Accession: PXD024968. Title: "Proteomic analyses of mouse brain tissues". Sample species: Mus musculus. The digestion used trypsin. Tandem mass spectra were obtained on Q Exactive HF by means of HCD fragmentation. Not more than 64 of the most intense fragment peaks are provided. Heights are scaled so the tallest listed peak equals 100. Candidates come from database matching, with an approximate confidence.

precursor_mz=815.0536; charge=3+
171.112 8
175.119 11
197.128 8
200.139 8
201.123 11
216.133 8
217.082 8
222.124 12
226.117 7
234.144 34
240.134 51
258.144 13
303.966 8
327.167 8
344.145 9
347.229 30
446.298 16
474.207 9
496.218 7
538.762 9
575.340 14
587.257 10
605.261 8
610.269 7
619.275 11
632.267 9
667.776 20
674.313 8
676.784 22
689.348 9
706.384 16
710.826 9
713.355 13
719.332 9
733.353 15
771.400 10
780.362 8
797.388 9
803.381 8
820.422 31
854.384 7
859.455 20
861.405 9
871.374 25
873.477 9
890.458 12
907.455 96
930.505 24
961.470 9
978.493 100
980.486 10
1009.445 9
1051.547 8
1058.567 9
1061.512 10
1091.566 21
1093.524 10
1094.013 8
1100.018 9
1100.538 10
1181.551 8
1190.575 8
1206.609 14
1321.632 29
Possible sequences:
#1 EKSEMKM[Oxidation]EIDDLASNMEVISK: 0.98
Calculated monoisotopic mass: 2442.1328 Da; Precursor mass error: +2.5 ppm; Backbone bonds with an ion: 15 of 20; Neutral mass: 2442.139 Da; Residues whose order the peaks leave open: E1-K2, S3-M5, M7-E8, S20-K21
Marked peaks: y(2) 234.144; y(3) 347.229; y(4) 446.298; y(5) 575.340; y(6) 706.384; y(7) 820.422; y(8) 907.455; y(9) 978.493; y(10) 1091.566; y(11) 1206.609; y(12) 1321.632; b(2) 258.144; b(5) 605.261; b(6) 733.353; b(8) 1009.445; b(10)^2 619.275; b(11)^2 676.784; y(2)-H2O 216.133; y(6)-NH3 689.348; y(9)-NH3 961.470; b(2)-H2O 240.134; b(3)-H2O 327.167; b(5)-H2O 587.257; b(8)-H2O^2 496.218; b(10)-H2O^2 610.269; b(11)-H2O^2 667.776; internal-IS 201.123; internal-SE 217.082; internal-IDD 344.145